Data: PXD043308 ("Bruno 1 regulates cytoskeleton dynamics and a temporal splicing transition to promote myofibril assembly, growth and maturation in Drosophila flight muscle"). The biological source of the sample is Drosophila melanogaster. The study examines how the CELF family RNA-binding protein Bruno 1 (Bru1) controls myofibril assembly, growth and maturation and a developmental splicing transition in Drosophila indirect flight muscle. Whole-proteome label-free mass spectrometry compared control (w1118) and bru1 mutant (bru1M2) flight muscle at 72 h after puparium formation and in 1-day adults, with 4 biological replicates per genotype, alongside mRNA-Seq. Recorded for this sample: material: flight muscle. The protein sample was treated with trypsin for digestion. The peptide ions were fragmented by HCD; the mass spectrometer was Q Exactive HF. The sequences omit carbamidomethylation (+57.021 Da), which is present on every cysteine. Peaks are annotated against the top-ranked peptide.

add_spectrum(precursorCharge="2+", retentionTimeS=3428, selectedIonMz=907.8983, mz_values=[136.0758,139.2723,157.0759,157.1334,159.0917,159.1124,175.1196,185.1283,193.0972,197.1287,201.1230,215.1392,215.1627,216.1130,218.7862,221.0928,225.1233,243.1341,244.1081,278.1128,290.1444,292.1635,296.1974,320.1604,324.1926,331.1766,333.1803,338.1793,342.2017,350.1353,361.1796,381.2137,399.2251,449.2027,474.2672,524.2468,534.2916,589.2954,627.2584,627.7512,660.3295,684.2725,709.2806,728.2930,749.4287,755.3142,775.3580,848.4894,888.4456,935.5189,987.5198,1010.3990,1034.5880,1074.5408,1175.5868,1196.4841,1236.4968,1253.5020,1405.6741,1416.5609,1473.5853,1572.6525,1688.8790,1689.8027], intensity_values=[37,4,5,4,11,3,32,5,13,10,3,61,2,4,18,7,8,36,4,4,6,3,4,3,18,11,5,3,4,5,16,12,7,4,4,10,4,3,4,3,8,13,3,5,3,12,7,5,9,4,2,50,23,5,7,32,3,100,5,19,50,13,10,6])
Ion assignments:
- y1, 175.12
- y2, 290.14
- y3, 361.18
- y4, 524.25
- y5, 684.27
- y6, 755.31
- y9, 1010.40
- y10, 1196.48
- y11, 1253.50
- y11++, 627.26
- y12, 1416.56
- y13, 1473.59
- y14, 1572.65
- b2, 243.13
- b3, 342.20
- b4, 399.23
- y13-H2O++, 728.29
- b2-H2O, 225.12
- b3-H2O, 324.19
- b4-H2O, 381.21
- a2, 215.14
- int GY-CO, 193.10
- int GW-CO, 216.11
- int GY, 221.09
- int GW, 244.11
- int GYG, 278.11
- int VGY, 320.16
- int YAD, 350.14
- Y immonium, 136.08
- W immonium, 159.09
Call: EIVGYGWN(-nh3)GTACYADR
Reliability: moderate
Other contenders: none close
Precursor neutral mass: 1813.782 Da